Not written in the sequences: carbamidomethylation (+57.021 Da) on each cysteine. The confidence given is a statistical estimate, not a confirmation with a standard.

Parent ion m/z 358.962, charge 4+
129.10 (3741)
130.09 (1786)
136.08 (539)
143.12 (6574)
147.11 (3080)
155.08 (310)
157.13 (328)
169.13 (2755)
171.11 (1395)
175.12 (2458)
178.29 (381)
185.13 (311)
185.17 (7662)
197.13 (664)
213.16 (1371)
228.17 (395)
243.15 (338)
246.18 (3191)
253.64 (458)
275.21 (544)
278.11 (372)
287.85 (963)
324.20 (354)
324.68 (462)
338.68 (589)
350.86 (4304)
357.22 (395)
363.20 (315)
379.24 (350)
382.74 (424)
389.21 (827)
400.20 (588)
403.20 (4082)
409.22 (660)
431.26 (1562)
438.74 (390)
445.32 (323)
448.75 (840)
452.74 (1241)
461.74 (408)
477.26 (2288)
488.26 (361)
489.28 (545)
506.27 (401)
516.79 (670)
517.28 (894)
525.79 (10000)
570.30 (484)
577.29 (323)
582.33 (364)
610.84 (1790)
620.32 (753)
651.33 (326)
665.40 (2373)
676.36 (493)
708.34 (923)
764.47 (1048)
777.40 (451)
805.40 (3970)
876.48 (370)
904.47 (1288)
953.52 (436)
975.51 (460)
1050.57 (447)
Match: VIGLPGHREVEVK
Probability correct: 99%
Modifications: none | Formula: C64H109N19O18 | Calculated monoisotopic mass: 1431.8198 Da | Matched intensity: 59% | Bond coverage: 7 of 12 | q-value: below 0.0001 | Residues the ladder does not order: V1-I2, H7-E11
Peak identities:
525.79 y9++
185.17 a2+
143.12 internal-IG-CO
350.86 y9+++
129.10 y1-H2O+
246.18 y2+
147.11 y1+
477.26 y8++
610.84 y11++
130.09 y1-NH3+
171.11 internal-IG
213.16 b2+
517.28 y9-NH3++
448.75 y7++
516.79 y9-H2O++
676.36 internal-PGHREV
1050.57 y9+
953.52 y8+
228.17 y2-H2O+
357.22 y3-H2O+
582.33 y10++
577.29 internal-PGHRE
155.08 internal-PG

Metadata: Organism of origin: Mus musculus. Conditions of this sample: material: chromatoid body from testis; genotype: control (Smg6 floxed, Ngn3-Cre negative); extract: DDX4 immunoprecipitation (chromatoid body isolation). The proteins were cleaved with trypsin. Fragmentation: HCD; instrument: LTQ Orbitrap Elite.